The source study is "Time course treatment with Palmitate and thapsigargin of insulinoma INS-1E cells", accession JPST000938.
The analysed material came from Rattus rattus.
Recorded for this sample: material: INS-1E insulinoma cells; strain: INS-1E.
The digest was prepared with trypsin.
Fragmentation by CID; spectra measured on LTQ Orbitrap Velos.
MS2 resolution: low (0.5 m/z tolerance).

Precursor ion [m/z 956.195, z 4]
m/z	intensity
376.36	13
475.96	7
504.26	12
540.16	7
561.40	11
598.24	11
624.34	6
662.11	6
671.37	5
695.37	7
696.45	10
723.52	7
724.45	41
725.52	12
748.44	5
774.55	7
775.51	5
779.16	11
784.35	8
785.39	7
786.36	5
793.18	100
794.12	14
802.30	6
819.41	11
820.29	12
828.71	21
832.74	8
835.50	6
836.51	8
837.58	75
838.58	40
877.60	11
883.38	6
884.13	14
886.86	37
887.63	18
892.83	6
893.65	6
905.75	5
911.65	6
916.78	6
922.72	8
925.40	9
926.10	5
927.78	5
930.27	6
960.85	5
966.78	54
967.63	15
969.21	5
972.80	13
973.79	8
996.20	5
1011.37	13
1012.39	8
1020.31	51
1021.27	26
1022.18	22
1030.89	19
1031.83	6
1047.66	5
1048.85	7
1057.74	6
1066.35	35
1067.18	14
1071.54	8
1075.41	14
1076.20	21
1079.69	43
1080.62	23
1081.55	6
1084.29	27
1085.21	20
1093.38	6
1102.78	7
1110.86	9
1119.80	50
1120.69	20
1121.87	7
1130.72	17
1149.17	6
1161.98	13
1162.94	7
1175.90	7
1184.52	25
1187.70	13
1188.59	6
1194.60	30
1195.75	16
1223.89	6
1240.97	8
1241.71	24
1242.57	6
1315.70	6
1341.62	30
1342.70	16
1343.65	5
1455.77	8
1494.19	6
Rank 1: [iTRAQ8plex]-AGAGYILEDFNEAQC[Carbamidomethyl]NTAYQC[Carbamidomethyl]LLIADQH[Oxidation]C[Carbamidomethyl]R, 0.65
Precursor neutral mass: 3820.751 Da
Fragment assignments: 802.30 is y6; 832.74 is y13^2; 1020.31 is y16^2; 1084.29 is y17^2; 1119.80 is y18^2; 1130.72 is y28^3; 376.36 is b1; 504.26 is b3; 561.40 is b4; 724.45 is b5; 837.58 is b6; 1079.69 is b8; 1194.60 is b9; 1455.77 is b11; 793.18 is b12^2; 972.80 is b15^2; 696.45 is a5; 598.24 is y4-18 or b9^2; 725.52 is b5 13C; 838.58 is b6 13C; 1080.62 is b8 13C; 1195.75 is b9 13C